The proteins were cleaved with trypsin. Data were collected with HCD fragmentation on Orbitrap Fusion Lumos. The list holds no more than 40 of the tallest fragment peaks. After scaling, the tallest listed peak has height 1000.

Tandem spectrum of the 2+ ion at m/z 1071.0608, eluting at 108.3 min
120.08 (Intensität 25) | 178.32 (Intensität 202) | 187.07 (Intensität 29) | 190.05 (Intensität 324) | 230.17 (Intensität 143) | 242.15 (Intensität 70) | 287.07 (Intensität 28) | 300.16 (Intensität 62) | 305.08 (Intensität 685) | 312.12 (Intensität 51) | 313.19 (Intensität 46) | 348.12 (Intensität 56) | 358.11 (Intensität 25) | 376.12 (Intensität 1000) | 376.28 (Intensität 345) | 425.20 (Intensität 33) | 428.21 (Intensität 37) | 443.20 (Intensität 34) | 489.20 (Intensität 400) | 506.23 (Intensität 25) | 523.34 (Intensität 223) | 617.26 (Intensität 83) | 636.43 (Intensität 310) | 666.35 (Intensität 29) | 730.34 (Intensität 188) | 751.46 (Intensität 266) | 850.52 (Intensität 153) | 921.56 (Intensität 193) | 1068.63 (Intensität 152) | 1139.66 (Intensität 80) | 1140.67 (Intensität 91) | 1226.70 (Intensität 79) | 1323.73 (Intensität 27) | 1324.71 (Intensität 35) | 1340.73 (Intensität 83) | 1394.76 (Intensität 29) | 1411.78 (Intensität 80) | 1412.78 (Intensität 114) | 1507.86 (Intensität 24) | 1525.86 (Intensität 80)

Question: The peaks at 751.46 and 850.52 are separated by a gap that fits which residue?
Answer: A difference of 99.06 is observed; it matches valine (V), residue mass 99.07.

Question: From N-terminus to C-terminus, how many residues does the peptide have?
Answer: The peptide has 17 residues.

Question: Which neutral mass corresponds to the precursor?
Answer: (m/z − 1.00728) × 2 = 2140.107 Da.

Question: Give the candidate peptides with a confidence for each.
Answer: {"[+42.0106]-M[+15.9949]DALQLANSAFAVDLFK[+229.1629]": "99%"}

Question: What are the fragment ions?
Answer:
  120.08 imm F
  187.07 int. DA
  190.05 b1
  230.17 intact tag
  242.15 int. LQ
  287.07 b2-H2O
  300.16 int. DAL
  305.08 b2
  312.12 b3-CH4SO
  313.19 int. ALQ
  348.12 a3
  358.11 b3-H2O
  376.12 b3
  376.28 y1
  425.20 b4-CH4SO
  428.21 int. DALQ
  489.20 b4
  523.34 y2
  617.26 b5
  636.43 y3
  730.34 b6
  751.46 y4
  850.52 y5
  921.56 y6
  1068.63 y7
  1139.66 y8
  1140.67 y8 isotope
  1226.70 y9
  1340.73 y10
  1394.76 y11-NH3
  1411.78 y11
  1412.78 y11 isotope